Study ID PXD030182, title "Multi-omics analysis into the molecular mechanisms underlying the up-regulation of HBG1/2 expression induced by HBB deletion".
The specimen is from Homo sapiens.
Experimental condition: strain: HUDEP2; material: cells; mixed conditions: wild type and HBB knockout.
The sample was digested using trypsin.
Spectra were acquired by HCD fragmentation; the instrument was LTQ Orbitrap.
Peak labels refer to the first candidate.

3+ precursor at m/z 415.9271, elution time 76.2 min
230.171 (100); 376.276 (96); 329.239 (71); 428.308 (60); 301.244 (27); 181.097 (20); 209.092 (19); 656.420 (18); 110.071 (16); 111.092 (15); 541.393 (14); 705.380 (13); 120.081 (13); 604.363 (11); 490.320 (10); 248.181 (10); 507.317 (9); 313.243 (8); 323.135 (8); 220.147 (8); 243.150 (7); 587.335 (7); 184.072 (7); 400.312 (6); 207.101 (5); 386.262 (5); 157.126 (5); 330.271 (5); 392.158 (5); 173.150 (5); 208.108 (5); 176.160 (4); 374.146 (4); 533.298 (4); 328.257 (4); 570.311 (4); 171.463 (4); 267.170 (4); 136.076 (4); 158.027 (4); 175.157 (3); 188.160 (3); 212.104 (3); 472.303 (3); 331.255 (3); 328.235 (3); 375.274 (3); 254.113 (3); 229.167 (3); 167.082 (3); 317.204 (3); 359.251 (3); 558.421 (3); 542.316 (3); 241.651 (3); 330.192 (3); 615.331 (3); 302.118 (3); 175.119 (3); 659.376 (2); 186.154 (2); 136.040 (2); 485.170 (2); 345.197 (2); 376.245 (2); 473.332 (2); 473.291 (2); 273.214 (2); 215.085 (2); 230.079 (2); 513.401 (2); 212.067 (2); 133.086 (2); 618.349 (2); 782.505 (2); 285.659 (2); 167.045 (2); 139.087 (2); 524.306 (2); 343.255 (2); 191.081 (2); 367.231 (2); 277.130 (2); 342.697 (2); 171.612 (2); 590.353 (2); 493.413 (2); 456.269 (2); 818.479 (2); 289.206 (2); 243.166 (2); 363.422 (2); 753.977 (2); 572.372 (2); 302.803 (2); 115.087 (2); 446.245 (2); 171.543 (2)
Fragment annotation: 376.276 y1 +K(+229.16), 507.317 y2 +M, 590.353 y3 +T(-18.01), 705.380 y4 +D, 329.239 b1 +(+229.16)-V, 428.308 b2 +V, 541.393 b3 +L, 656.420 b4 +D, 359.251 y1-NH3, 301.244 a1, 400.312 a2, 513.401 a3, 215.085 internal T(-18.01)M, 230.171 intact tag
Match: (+229.16)-VVLDT(-18.01)MK(+229.16)
Confidence: 90%
Not ruled out: n/a
Modifications: a TMT 6/10/11-plex tag on the N-terminus, dehydration on T5 and a TMT 6/10/11-plex tag on K7
Chemical formula: C51[13C]8H102N10[15N]2O14S
Intensity explained: 54%
Cleavages seen: 6 of 6
Source protein: KRR1 small subunit processome component homolog (KRR1, Q13601)
Organism: Homo sapiens
Precursor neutral mass: 1244.759 Da
Order not shown by the fragments: none